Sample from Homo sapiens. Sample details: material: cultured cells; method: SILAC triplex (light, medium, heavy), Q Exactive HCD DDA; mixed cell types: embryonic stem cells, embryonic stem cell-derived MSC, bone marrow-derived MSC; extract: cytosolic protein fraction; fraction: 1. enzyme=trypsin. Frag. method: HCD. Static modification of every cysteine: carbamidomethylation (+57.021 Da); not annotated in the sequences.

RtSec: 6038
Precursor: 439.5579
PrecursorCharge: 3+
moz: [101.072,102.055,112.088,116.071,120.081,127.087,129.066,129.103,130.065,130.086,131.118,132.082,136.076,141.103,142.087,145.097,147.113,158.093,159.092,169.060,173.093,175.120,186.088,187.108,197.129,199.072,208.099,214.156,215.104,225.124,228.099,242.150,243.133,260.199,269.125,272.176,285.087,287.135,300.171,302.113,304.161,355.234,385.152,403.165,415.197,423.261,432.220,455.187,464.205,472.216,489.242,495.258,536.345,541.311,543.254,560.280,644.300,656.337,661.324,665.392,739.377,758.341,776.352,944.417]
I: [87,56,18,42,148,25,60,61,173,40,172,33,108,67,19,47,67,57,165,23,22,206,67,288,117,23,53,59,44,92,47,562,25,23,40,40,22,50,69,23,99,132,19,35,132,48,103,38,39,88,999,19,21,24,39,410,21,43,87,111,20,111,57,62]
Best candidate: LQIWDTAGQER
Est. probability: 0.50
Other contenders: IQLWDTAGQER 0.20; LQLWDTAGQER 0.20; IQIWDTAGQER 0.10
Observed mass: 1315.652 Da
Labelled peaks, assuming the first: 101.072 [Imm-Q], 102.055 [Imm-E], 112.088 [Imm-R-17], 129.066 [int. AG], 145.097 [int. TA-28], 158.093 [y1-17], 159.092 [Imm-W], 173.093 [int. TA], 175.120 [y1], 186.088 [int. GQ], 208.099 [y3-17^2], 214.156 [a2], 225.124 [b2-17], 242.150 [b2], 272.176 [int. IW-28], 287.135 [y2-17], 300.171 [int. IW], 302.113 [int. WD], 304.161 [y2], 355.234 [b3], 415.197 [y3-17], 432.220 [y3], 472.216 [y4-17], 489.242 [y4], 541.311 [b4], 543.254 [y5-17], 560.280 [y5], 644.300 [y6-17], 656.337 [b5], 661.324 [y6], 739.377 [b6-18], 758.341 [y7-18], 776.352 [y7], 944.417 [y8-18]